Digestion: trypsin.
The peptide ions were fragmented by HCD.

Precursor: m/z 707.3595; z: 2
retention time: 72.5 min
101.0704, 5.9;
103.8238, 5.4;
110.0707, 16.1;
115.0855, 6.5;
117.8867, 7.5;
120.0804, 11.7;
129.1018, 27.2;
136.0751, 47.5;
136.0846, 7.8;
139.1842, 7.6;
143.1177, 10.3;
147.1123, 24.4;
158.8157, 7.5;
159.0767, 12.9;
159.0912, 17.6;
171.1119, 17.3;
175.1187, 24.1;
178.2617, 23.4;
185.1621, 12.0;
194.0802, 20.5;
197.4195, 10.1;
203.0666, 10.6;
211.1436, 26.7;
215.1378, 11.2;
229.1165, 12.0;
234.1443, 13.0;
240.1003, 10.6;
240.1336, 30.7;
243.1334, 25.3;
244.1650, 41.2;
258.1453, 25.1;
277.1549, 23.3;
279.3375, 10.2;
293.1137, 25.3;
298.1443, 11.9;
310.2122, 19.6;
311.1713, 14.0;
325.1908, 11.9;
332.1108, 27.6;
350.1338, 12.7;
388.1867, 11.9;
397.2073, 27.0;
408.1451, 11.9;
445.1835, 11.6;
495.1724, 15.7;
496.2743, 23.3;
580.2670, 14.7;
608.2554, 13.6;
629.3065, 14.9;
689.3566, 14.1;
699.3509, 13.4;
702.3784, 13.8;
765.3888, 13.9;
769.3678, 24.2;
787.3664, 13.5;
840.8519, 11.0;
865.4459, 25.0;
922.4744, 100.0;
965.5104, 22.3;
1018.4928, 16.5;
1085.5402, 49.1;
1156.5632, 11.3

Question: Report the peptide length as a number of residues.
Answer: It has 13 residues.

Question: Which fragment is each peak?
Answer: 175.1187 (y_1 +R); 702.3784 (y_6); 865.4459 (y_7 +Y); 922.4744 (y_8 +G); 1085.5402 (y_9 +Y); 1156.5632 (y_10 +A); 171.1119 (b_2 +GL); 258.1453 (b_3 +S); 240.1336 (b_3-H2O); 311.1713 (b_4-H2O); 143.1177 (a_2); 101.0704 (Q immonium); 136.0751 (Y immonium)

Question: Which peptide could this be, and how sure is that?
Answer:
1) GLSAYGYQQVATR: 0.99

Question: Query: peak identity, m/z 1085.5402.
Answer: m/z 1085.5402 corresponds to y_9, i.e. the last 9 residues (YGYQQVATR), charge 1+.

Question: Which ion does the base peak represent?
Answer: The ion y_8 accounts for m/z 922.4744: the last 8 residues (GYQQVATR), charge 1+.